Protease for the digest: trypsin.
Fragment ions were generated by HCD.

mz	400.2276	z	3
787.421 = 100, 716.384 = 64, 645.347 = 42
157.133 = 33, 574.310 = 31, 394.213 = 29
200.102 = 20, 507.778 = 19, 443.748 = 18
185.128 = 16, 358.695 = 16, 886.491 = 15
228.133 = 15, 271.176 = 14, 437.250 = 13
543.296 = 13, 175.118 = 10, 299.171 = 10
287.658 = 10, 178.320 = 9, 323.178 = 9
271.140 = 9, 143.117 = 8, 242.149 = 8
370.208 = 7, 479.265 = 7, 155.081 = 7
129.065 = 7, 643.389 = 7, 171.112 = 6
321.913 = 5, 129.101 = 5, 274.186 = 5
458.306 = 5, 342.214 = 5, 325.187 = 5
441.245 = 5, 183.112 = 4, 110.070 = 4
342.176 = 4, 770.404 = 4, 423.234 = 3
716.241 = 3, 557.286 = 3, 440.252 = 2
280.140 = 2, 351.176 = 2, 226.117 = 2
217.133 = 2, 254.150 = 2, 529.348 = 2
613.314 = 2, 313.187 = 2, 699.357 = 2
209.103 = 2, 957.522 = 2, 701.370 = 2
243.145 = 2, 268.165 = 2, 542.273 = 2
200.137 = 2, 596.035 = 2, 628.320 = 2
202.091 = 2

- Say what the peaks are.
  y1 (175.118), y2 (274.186), y3 (437.250), y4 (574.310), y4(2+) (287.658), y5 (645.347), y5(2+) (323.178), y6 (716.384), y6(2+) (358.695), y7 (787.421), y7(2+) (394.213), y8 (886.491), y8(2+) (443.748), y9 (957.522), y9(2+) (479.265), y10(2+) (507.778), y11(2+) (543.296), b2 (185.128), b3 (242.149), b4 (313.187), y4-NH3 (557.286), y5-NH3 (628.320), y6-NH3 (699.357), a2 (157.133), int AG (129.065), int AV-CO (143.117), int AV (171.112), int AGA (200.102), int AH (209.103), int GAV (228.133), int AAH (280.140), int AGAV (299.171), int AAAH (351.176), immonium H (110.070)

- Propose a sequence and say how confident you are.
  IAGAVAAAHYVR - firm, 99%

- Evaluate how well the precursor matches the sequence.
  Against the calculated m/z of 400.2279, the error is -0.7 ppm.

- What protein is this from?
  fructose-bisphosphate aldolase (FGENESH: predicted gene_7.294, A0A0K3CGG0, Rhodotorula toruloides), residues 429 to 440; number of other genes with the same peptide: 2.

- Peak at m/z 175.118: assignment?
  You are looking at y1 at m/z 175.118, which corresponds to the last residue (R), charge 1+.